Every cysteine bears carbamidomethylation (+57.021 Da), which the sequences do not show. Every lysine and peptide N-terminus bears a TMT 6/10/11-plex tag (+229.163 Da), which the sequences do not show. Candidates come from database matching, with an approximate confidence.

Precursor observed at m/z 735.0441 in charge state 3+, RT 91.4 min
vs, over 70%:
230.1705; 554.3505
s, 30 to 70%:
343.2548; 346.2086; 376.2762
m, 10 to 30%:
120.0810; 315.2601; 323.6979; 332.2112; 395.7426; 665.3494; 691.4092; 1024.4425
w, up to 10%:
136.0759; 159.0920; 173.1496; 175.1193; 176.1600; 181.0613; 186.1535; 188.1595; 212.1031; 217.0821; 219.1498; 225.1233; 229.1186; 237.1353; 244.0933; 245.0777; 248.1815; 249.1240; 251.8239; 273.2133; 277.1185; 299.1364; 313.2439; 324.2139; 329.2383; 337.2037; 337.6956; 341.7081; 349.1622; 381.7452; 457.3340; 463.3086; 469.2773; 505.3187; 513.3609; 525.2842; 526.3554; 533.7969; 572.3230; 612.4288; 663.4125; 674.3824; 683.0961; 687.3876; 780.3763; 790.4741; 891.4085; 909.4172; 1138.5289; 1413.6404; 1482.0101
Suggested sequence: IPNHVFEIDEDCEK, 99%
Elemental formula: C91[13C]8H153N21[15N]2O31S; Bond coverage: 12 of 13; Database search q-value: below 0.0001; Taxon: Mus musculus; Order not fixed by the main ion series: P2-N3
Explained peaks: 120.0810 immonium F | 212.1031 internal PN | 217.0821 internal DE-28 | 229.1186 internal ID | 230.1705 whole tag | 237.1353 internal HV | 245.0777 internal DE | 249.1240 internal FE-28 | 277.1185 internal FE | 315.2601 a1 | 337.2037 b4-18^2 | 337.6956 b4-17^2 | 343.2548 b1 | 346.2086 b4^2 | 349.1622 internal PNH | 376.2762 y1 | 395.7426 b5^2 | 469.2773 b6^2 | 505.3187 y2 | 525.2842 b7-17^2 | 526.3554 a3 | 533.7969 b7^2 | 554.3505 b3 | 663.4125 a4 | 665.3494 y3 | 674.3824 b4-17 | 691.4092 b4 | 780.3763 y4 | 790.4741 b5 | 891.4085 y5-18 | 909.4172 y5 | 1024.4425 y6 | 1413.6404 y9

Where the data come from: This one is from Mus musculus. Sample details: material: spinal cord, Triton X-100 insoluble fraction; extract: 0.5% Triton X-100 insoluble fraction. Protease for the digest: trypsin. Acquisition was done on Orbitrap Fusion Lumos.